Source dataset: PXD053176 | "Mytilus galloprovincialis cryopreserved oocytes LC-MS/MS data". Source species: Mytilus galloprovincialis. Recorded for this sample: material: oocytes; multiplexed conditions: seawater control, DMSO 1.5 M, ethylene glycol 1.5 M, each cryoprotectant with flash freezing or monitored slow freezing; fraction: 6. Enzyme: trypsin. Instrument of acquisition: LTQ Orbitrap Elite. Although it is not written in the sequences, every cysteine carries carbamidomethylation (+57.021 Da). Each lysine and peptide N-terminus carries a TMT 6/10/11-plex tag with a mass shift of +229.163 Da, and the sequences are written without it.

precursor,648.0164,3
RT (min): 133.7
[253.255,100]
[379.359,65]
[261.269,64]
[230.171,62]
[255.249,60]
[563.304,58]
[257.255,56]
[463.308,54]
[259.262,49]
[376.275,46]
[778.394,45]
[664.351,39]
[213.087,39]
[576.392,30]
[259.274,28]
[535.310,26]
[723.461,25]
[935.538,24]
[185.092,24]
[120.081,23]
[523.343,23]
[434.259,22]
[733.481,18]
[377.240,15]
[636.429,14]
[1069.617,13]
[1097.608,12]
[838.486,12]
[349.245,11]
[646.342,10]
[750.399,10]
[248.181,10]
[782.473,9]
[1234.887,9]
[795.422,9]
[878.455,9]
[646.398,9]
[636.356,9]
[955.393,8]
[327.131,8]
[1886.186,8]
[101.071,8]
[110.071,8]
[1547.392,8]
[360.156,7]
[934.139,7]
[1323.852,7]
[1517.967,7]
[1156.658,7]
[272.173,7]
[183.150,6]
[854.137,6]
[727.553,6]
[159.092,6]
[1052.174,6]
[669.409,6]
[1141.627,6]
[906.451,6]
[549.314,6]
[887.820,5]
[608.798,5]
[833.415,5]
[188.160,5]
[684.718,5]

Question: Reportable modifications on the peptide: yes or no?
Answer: None.

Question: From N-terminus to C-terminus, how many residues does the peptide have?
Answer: 13 residues long.

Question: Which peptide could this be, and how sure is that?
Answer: FGETNQTPDFLSK - very high, 99%

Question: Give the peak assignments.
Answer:
376.275: y1+
463.308: y2+
576.392: y3+
723.461: y4+
838.486: y5+
935.538: y6+
377.240: b1+
434.259: b2+
563.304: b3+
664.351: b4+
778.394: b5+
906.451: b6+
646.342: b4-H2O+
349.245: a1+
535.310: a3+
636.356: a4+
750.399: a5+
878.455: a6+
360.156: internal PDF
101.071: immonium Q
120.081: immonium F
230.171: intact tag

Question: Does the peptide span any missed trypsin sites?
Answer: The peptide contains none.